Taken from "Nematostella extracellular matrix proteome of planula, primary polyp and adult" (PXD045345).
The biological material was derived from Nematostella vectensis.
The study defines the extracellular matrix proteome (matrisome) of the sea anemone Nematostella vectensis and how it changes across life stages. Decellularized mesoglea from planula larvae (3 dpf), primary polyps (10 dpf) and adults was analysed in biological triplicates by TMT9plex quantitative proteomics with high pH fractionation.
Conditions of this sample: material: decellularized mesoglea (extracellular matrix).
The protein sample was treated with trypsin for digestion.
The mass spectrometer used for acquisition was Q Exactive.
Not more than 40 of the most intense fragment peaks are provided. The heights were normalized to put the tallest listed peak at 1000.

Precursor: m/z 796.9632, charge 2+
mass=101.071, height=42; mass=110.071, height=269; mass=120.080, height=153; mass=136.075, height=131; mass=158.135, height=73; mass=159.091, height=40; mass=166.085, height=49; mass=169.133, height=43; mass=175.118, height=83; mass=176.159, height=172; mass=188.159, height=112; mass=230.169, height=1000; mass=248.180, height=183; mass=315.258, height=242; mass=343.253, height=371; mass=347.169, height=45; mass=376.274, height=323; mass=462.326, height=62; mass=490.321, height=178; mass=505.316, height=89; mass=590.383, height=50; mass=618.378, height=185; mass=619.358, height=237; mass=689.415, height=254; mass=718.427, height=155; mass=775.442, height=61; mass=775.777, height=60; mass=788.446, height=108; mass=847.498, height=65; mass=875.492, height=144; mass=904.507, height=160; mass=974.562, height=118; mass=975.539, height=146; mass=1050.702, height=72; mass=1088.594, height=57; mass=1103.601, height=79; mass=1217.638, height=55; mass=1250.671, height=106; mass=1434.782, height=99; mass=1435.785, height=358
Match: [TMT6plex]-LFQAWVNEK[TMT6plex] (very strong)
Bond coverage: 8 of 8
Protein match: W2 domain-containing protein (NEMVEDRAFT_v1g241916, A7S047)
Taxon: Nematostella vectensis
Neutral mass: 1591.912 Da
Residues whose order the peaks leave open: none
Ions assigned: 230.169 tag ion, 343.253 b1, 376.274 y1, 689.415 b4, 315.258 a1, 619.358 y3, 618.378 b3, 490.321 b2, 904.507 y5, 718.427 y4, 120.080 immonium F, 975.539 y6, 875.492 b5, 974.562 b6, 788.446 p-NH3++, 1250.671 y8, 505.316 y2, 1103.601 y7, 847.498 a5, 462.326 a2, 1088.594 b7, 1217.638 b8, 590.383 a3, 347.169 int(FQA), 101.071 immonium Q, 159.091 immonium W